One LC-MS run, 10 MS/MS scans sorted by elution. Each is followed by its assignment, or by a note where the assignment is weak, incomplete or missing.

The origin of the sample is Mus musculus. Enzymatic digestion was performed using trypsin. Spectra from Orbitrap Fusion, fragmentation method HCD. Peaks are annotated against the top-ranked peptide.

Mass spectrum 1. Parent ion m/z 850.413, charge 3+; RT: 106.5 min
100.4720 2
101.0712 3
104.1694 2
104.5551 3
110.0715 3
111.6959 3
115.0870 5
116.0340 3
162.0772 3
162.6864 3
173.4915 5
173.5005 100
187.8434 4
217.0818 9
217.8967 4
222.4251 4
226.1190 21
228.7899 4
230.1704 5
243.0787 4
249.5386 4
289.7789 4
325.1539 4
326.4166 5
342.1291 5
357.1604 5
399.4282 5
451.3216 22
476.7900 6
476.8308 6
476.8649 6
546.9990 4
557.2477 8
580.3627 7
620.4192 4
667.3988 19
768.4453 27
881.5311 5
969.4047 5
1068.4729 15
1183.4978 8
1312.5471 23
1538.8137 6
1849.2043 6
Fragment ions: 101.07 imm Q; 110.07 imm H; 342.13 int(PED); 357.16 int(PQM); 451.32 y1; 557.25 b4; 580.36 y2; 667.40 y3; 768.45 y4; 881.53 y5; 969.40 b8; 1068.47 b9; 1183.50 b10; 1312.55 b11
Peptide matches:
* YQQHPEDAVDEPQMLTSEK(+304.21) (secure, 99%)

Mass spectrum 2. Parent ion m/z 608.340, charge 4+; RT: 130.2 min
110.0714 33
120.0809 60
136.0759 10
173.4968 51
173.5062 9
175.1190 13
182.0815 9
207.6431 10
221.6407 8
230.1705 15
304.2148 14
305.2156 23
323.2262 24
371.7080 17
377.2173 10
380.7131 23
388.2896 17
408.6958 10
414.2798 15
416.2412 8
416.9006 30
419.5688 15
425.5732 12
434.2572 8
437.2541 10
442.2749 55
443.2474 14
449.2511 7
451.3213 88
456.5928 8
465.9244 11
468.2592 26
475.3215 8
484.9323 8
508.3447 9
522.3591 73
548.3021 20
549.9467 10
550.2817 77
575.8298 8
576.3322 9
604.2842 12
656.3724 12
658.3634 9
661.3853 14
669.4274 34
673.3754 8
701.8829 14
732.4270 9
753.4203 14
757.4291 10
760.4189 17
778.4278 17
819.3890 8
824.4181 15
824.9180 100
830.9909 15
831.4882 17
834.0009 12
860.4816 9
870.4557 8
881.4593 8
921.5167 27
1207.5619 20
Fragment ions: 110.07 imm H; 120.08 imm F; 175.12 y1; 305.22 tag ion; 377.22 y7++; 408.70 b5++; 416.90 b6+++; 465.92 b7+++; 656.37 y6; 753.42 y7; 921.52 y9
Peptide matches:
* (+304.21)-SHDGDK(+304.21)FIPAPPSSPLR selected as M+1 (uncertain, 55%)

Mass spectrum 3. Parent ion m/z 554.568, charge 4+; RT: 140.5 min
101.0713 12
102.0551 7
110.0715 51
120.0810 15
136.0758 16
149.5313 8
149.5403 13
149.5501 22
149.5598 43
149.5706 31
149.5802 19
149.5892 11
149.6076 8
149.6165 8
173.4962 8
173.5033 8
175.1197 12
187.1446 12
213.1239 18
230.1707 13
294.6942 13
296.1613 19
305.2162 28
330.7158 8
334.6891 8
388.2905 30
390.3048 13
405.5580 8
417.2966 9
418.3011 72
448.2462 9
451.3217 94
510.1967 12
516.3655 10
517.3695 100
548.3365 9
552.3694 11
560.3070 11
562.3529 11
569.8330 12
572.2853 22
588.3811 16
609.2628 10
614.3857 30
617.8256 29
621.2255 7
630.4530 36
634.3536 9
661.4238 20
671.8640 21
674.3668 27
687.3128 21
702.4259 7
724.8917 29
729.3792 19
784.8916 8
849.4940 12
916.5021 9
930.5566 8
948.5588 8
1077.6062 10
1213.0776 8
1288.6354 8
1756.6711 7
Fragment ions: 101.07 imm Q; 102.06 imm E; 110.07 imm H; 120.08 imm F; 294.69 y2++; 305.22 tag ion; 390.30 a1; 405.56 y7+++; 418.30 b1; 448.25 y9+++; 451.32 y1; 517.37 b2; 569.83 b8++; 588.38 y2; 630.45 b3; 634.35 b9++; 671.86 y9++; 702.43 y3; 729.38 y10++; 784.89 y11-NH3++; 849.49 y4; 930.56 b6; 948.56 y5; 1077.61 y6
Peptide matches:
* (+304.21)-LVLQN(+0.98)GAHEVFNHK(+304.21) (secure, 98%)

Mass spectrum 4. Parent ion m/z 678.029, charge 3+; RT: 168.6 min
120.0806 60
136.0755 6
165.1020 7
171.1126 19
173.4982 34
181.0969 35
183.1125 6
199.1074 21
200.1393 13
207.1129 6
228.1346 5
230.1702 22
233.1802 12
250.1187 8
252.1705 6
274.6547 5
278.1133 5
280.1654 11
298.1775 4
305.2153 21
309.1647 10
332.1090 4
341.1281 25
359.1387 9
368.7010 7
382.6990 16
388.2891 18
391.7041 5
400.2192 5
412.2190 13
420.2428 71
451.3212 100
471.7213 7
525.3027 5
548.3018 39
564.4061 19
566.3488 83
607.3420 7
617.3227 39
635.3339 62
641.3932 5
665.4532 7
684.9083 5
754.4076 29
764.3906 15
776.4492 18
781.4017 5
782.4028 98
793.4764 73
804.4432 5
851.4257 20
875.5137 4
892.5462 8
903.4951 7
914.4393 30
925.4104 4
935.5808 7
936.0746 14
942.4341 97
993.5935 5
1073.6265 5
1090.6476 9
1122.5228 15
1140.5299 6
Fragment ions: 120.08 imm F; 171.11 int(PT-CO); 181.10 int(PT-H2O); 199.11 int(PT); 200.14 int(NL-CO); 228.13 int(NL); 280.17 int(PTV-H2O); 298.18 int(PTV); 305.22 tag ion; 341.13 int(C(+57.02)PT-H2O); 359.14 int(C(+57.02)PT); 412.22 int(PTVN); 420.24 b1; 451.32 y1; 525.30 int(PTVNL); 548.30 b2; 566.35 y2; 607.34 a3; 617.32 b3-H2O; 635.33 b3; 754.41 a4; 764.39 b4-H2O; 776.45 y4-NH3; 782.40 b4; 793.48 y4; 875.51 y5-NH3; 892.55 y5; 914.44 a5; 925.41 b5-NH3; 942.43 b5; 993.59 y6; 1073.63 y7-NH3; 1090.65 y7; 1122.52 b7-H2O; 1140.53 b7
Peptide matches:
* (+304.21)-N(+0.98)QSFC(+57.02)PTVNLDK(+304.21) (secure, 98%)

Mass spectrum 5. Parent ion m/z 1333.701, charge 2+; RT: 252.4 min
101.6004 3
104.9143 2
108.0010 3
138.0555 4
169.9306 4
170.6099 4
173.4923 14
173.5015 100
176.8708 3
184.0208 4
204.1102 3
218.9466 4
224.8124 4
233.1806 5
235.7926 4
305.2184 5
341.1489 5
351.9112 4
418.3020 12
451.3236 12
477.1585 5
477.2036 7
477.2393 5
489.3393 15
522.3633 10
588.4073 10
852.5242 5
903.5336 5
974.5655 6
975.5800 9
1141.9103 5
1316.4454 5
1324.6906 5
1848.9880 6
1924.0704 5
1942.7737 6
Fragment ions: 305.22 tag ion; 341.15 int(GPEG); 418.30 b1; 451.32 y1; 489.34 b2; 522.36 y2; 588.41 b3; 903.53 b5; 974.57 b6; 975.58 y7; 1324.69 prec-NH3++
Peptide matches:
* (+304.21)-LAVWEAAQN(+0.98)GTDEGPEGLAK(+304.21) selected as M+1 (favoured, 80%)
* (+304.21)-LAVWEAAQ(+0.98)NGTDEGPEGLAK(+304.21) selected as M+1 (outside chance, 5%)

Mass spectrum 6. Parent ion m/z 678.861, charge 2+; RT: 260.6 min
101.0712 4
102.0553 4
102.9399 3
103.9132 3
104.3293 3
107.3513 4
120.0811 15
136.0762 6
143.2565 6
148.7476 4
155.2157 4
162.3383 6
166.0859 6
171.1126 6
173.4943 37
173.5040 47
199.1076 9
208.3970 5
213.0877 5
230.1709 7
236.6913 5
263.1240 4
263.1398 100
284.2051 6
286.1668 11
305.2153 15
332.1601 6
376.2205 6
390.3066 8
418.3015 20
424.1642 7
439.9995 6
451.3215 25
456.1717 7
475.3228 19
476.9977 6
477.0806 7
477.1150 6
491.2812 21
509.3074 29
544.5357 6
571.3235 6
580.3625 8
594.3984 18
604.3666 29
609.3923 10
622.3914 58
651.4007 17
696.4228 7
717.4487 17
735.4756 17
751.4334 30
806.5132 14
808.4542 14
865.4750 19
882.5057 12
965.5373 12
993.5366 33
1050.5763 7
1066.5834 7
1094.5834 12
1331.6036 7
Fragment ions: 101.07 imm Q; 102.06 imm E; 120.08 imm F; 166.09 y1; 171.11 int(TP-CO); 199.11 int(TP); 263.14 y2; 305.22 tag ion; 390.31 a1; 418.30 b1; 475.32 b2; 594.40 a3; 622.39 b3; 751.43 b4; 808.45 b5; 865.48 b6; 965.54 a7; 993.54 b7; 1066.58 a8; 1094.58 b8
Peptide matches:
* (+304.21)-LGFEGGQTPF (secure, 99%)

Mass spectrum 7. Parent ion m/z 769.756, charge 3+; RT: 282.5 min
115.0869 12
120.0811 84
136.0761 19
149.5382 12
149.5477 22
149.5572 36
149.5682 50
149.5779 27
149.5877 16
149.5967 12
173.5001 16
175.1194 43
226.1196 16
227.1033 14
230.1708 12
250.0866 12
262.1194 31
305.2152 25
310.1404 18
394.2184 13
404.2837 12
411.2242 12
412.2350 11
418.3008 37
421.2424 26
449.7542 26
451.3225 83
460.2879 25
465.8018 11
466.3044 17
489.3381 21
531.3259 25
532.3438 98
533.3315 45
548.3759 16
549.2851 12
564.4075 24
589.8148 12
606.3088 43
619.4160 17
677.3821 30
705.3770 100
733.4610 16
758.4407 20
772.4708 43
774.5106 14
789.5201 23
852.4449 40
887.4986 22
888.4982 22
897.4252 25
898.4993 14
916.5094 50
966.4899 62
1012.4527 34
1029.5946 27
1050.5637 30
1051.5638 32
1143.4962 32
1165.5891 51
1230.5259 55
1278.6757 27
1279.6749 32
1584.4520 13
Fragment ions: 136.08 imm Y; 175.12 y1; 305.22 tag ion; 418.30 b1; 460.29 y4; 531.33 y5; 533.33 b2; 758.44 b4; 772.47 y7; 887.50 y8; 888.50 y8 13C; 898.50 b6-H2O; 916.51 b6; 1029.59 b7; 1050.56 y9; 1051.56 y9 13C; 1165.59 y10; 1278.68 y11; 1279.67 y11 13C
Peptide matches:
* (+304.21)-LN(+0.98)PQTGLIDYDQLALTAR (uncertain, 50%)
* (+304.21)-LNPQ(+0.98)TGLIDYDQLALTAR (uncertain, 45%)

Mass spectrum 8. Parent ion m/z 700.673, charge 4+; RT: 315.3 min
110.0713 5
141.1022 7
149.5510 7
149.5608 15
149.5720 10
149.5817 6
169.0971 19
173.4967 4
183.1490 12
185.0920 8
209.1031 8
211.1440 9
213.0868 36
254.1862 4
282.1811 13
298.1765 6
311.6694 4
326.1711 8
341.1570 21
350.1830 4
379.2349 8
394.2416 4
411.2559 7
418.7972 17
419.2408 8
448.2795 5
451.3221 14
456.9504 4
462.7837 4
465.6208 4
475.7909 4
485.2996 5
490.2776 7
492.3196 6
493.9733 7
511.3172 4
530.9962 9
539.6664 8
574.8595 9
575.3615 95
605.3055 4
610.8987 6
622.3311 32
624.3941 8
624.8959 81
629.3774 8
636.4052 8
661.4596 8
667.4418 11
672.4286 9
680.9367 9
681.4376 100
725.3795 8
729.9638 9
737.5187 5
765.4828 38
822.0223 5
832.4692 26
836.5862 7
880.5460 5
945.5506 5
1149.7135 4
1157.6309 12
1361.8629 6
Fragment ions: 110.07 imm H; 141.10 int(PA-CO); 169.10 int(PA); 183.15 int(LP-CO); 185.09 int(PD-CO); 209.10 int(HA); 211.14 int(LP); 213.09 int(PD); 282.18 int(LPA); 298.18 int(VPT); 311.67 y6++; 326.17 int(LPD); 341.16 y3; 379.23 int(PALP); 418.80 b2++; 419.24 int(PAIH); 490.28 int(PAIHA); 492.32 int(PLPAI); 575.36 b5++; 605.31 y6-NH3; 622.33 y6; 624.90 b6++; 629.38 int(PLPAIH); 672.43 b7-H2O++; 681.44 b7++; 729.96 b8++; 737.52 b1; 765.48 b9++; 822.02 b10++; 832.47 y8; 836.59 b2; 945.55 y9; 1149.71 b5; 1157.63 y11; 1361.86 b7
Peptide matches:
* (+304.21)-K(+304.21)VPTDVLPALPDIPLPAIHAN (secure, 99%)

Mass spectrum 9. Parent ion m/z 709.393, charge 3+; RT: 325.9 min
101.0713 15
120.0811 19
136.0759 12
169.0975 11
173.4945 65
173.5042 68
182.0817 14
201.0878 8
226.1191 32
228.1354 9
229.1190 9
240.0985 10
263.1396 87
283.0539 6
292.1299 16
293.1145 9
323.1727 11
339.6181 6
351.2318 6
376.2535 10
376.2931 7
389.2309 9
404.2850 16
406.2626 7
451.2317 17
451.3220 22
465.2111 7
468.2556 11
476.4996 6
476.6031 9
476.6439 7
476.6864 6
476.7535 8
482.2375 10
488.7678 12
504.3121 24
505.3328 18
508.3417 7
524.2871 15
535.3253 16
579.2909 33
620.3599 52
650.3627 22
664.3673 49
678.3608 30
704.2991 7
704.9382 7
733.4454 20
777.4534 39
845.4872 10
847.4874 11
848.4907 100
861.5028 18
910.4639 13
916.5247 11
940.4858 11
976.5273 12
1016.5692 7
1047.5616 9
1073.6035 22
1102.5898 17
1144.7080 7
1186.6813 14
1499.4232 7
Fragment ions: 101.07 imm Q; 120.08 imm F; 226.12 int(PAG); 263.14 y2; 323.17 int(PPQ); 376.29 a1; 404.29 b1; 451.23 int(PPQQ); 482.24 int(PQQQ); 535.33 b2; 579.29 int(PPQQQ); 664.37 b3; 678.36 int(PPQQQV); 777.45 b4; 848.49 b5; 940.49 y8; 1073.60 b8; 1186.68 b9
Peptide matches:
* (+304.21)-VMELAPAGLPPQQQVPF (secure, 99%)

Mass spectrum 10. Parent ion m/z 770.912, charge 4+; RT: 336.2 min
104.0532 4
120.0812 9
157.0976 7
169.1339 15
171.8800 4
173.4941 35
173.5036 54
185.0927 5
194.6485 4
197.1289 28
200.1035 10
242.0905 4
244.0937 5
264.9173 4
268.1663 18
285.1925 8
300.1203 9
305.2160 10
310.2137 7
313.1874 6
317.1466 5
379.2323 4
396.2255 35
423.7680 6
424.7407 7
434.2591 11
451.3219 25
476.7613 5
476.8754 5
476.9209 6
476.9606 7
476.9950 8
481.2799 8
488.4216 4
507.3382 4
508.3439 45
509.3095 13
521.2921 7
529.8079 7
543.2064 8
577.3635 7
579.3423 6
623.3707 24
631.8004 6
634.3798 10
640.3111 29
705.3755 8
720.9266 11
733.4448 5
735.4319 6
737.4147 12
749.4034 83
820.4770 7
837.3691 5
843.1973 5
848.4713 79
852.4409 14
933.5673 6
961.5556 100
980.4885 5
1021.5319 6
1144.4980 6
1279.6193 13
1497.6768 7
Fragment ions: 104.05 imm M; 157.10 int(PS-CO); 169.13 int(PV-CO); 185.09 int(PS); 197.13 int(PV); 200.10 int(AQ); 244.09 int(DQ); 268.17 int(PVA); 300.12 int(PSD); 305.22 tag ion; 310.21 int(VIP); 313.19 int(AQL); 396.23 int(PVAQ); 434.26 b1; 451.32 y1; 508.34 y2; 509.31 int(PVAQL); 521.29 b2; 543.21 int(PSDQD); 623.37 y3; 631.80 y9-NH3++; 634.38 b3; 640.31 y9++; 737.41 y4; 749.40 b4; 820.48 a5; 848.47 b5; 852.44 y5; 933.57 a6; 961.56 b6; 1279.62 y9; 1497.68 y11
Peptide matches:
* (+304.21)-ESLDVIPVAQLLSMPSDQDNN(+0.98)GK(+304.21) selected as M+1 (probable, 90%)